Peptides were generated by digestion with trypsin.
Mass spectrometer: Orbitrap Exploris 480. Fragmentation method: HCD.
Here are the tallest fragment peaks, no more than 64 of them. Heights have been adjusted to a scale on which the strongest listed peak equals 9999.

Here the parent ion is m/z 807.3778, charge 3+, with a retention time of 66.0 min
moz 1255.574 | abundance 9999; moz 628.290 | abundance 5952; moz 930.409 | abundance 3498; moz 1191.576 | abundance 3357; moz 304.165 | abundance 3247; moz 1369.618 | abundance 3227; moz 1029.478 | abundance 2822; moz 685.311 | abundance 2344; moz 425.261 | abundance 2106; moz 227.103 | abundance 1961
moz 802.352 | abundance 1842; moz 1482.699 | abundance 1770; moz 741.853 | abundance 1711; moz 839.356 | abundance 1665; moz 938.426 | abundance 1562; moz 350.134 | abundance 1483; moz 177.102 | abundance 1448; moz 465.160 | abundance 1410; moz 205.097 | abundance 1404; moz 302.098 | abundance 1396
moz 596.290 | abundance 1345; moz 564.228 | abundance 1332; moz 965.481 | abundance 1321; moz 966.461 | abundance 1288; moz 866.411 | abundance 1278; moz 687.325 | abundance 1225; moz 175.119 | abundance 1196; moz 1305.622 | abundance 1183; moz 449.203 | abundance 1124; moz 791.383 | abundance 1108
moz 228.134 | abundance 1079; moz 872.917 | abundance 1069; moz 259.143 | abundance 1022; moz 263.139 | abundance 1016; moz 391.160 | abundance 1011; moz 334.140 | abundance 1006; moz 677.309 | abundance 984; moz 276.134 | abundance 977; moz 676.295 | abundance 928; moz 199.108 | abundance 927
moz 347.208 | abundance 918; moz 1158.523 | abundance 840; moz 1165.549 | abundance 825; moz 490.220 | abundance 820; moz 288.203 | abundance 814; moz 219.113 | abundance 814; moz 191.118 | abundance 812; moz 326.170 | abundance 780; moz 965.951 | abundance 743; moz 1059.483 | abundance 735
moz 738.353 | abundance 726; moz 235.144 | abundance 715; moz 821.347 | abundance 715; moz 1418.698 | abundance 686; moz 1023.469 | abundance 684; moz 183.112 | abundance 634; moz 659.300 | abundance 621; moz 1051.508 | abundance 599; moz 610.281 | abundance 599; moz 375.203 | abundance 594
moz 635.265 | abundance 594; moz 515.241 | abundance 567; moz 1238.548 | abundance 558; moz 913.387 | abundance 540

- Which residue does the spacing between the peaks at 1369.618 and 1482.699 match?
  The difference is 113.081, which corresponds to leucine or isoleucine (L/I), residue mass 113.084.

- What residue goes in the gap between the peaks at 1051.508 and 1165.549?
  That is a gap of 114.041, so it matches asparagine (N) (residue mass 114.043).

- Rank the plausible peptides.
  VGFADGEYVLNPEVQDM[+15.9949]DHLR, near certain

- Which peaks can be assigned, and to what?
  {"175.119": "y1", "288.203": "y2", "425.261": "y3", "687.325": "y5", "802.352": "y6", "930.409": "y7", "1029.478": "y8", "515.241": "y8++", "1158.523": "y9", "1255.574": "y10", "628.290": "y10++", "1369.618": "y11", "685.311": "y11++", "1482.699": "y12", "741.853": "y12++", "791.383": "y13++", "872.917": "y14++", "965.951": "y16++", "1023.469": "y17++", "304.165": "b3", "375.203": "b4", "676.295": "b7", "839.356": "b8", "938.426": "b9", "1051.508": "b10", "1165.549": "b11", "738.353": "y6-CH4SO", "866.411": "y7-CH4SO", "913.387": "y7-NH3", "965.481": "y8-CH4SO", "1191.576": "y10-CH4SO", "1238.548": "y10-NH3", "596.290": "y10-CH4SO++", "1305.622": "y11-CH4SO", "1418.698": "y12-CH4SO", "821.347": "b8-H2O", "347.208": "a4", "177.102": "GF-CO internal", "191.118": "FA-CO internal", "199.108": "PE-CO internal", "205.097": "GF internal", "219.113": "FA internal", "227.103": "PE internal", "228.134": "LN internal", "235.144": "YV-CO internal", "263.139": "YV internal", "276.134": "GFA internal", "302.098": "DGE internal", "326.170": "PEV internal", "334.140": "FAD internal", "350.134": "GEY internal", "391.160": "GFAD internal", "449.203": "GEYV internal", "465.160": "DGEY internal", "966.461": "y16++ 13C"}

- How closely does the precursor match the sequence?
  Calc. m/z 807.3778, error +0.1 ppm.

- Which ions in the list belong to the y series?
  y1, y2, y3, y5, y6, y7, y8, y9, y10, y11, y12, y13, y14, y16 and y17.

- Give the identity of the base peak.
  m/z 1255.574 is y10: the last 10 residues (PEVQDMDHLR), charge 1+.